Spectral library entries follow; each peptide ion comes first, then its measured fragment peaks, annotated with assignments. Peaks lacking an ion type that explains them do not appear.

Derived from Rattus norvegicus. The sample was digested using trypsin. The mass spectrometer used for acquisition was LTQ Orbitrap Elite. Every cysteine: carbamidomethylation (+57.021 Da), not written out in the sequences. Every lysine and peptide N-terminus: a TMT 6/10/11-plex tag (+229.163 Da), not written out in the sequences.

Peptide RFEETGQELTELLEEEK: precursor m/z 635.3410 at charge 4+
102.055 43 immonium E
120.081 6 immonium F
197.128 7 LT-H2O internal
213.087 8 ET-H2O internal
215.139 11 LT internal
230.170 23 cleaved tag
231.098 14 ET internal
241.082 14 EE-H2O internal
243.134 15 EL internal
244.158 4 y2-H2O++
259.092 4 EE internal
326.170 3 ELT-H2O internal
344.182 5 ELT internal
376.276 63 y1
446.740 5 b5++
487.309 11 y2-H2O
505.319 54 y2
539.280 33 b7++
595.288 7 b8-NH3++
603.802 100 b8++
616.351 15 y3-H2O
660.344 41 b9++
701.863 70 b10-H2O++
710.868 40 b10++
745.394 14 y4-H2O
763.404 59 y4
766.384 32 b11-H2O++
775.389 100 b11++
791.423 3 b4
831.932 23 b12++
876.489 17 y5
888.471 5 b13++
952.995 5 b14++
989.573 3 y6
1077.552 7 b7
1178.605 4 a8
1206.594 11 b8
1319.685 4 b9
1549.772 7 b11
Assignment confidence: 0.99

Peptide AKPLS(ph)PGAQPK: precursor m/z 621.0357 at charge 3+
101.071 5 immonium Q
230.170 80 cleaved tag
237.168 5 y2++
301.207 10 b1
329.737 24 b2++
354.178 5 PGAQ internal
376.276 28 y1
413.753 5 y6++
434.804 16 b4++
469.316 75 b5-H3PO4++
473.329 100 y2
517.842 7 b6-H3PO4++
546.352 12 b7-H3PO4++
581.872 14 b8-H3PO4++
582.373 17 b8-H3PO4++ 13C
584.360 7 y3-NH3
588.380 96 prec-H3PO4+++
601.389 7 y3
645.900 12 b9-H3PO4++
658.466 18 b2
672.425 8 y4
729.445 9 y5
826.499 33 y6
937.626 7 b5-H3PO4
1105.657 8 y9-H3PO4
Assignment confidence: 0.99

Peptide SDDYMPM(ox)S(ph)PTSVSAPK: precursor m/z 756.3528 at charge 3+
104.053 6 immonium M
136.076 18 immonium Y
169.097 5 AP internal
230.170 53 cleaved tag
237.167 5 y2++
245.095 10 PM(ox) internal
317.202 12 b1
376.275 28 y1
412.093 8 PM(ox)S(ph) internal
432.228 5 b2
473.328 100 y2
544.365 20 y3
547.256 42 b3
631.397 61 y4
682.321 6 a4
710.319 55 b4
730.465 12 y5
813.364 26 a5
817.497 12 y6
841.359 90 b5
918.545 5 y7
1154.465 6 b8-H3PO4
Assignment confidence: 0.98